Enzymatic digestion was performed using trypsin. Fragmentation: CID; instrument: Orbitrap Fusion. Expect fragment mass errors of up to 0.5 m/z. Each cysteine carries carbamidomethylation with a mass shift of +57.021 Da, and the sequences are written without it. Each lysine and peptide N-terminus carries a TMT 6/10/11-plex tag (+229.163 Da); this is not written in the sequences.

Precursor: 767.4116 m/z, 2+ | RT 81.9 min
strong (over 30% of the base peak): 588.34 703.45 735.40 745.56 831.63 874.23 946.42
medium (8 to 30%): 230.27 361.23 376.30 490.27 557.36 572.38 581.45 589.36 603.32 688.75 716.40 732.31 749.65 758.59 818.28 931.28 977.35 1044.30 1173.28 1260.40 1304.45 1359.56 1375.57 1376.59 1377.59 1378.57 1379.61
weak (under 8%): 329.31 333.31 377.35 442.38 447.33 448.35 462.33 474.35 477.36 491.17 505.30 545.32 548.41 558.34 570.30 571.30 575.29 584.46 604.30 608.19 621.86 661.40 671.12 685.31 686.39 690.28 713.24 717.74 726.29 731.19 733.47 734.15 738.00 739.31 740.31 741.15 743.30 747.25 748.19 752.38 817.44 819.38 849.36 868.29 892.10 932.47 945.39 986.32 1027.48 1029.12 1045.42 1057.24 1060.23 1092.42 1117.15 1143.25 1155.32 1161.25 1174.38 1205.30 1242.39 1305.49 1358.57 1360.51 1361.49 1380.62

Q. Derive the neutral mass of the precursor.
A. The m/z less the proton mass (1.00728), all multiplied by 2, is 1532.809 Da.

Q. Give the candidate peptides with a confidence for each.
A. MELIDDNTVVR
Confidence in the match: 0.99

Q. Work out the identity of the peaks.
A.
ion	m/z
a1	333.31
b1	361.23
a2	462.33
y4	474.35
b2	490.27
b2 isotope	491.17
y5-18	570.30
y5-17	571.30
a3	575.29
y5	588.34
y5 isotope	589.36
b3	603.32
b3 isotope	604.30
y6-18	685.31
y6	703.45
b4	716.40
parent-18^2	758.59
y7	818.28
y7 isotope	819.38
b5	831.63
y8	931.28
y8 isotope	932.47
b6	946.42
y9-17	1027.48
y9	1044.30
y9 isotope	1045.42
b9	1260.40
b10	1359.56
b10 isotope	1360.51

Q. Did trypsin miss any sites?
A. The peptide contains none.

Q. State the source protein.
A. Epithelial splicing regulatory protein 1 (ESRP1, Q6NXG1), residues 218 to 228.

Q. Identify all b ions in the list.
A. b1, b2, b3, b4, b5, b6, b9 and b10.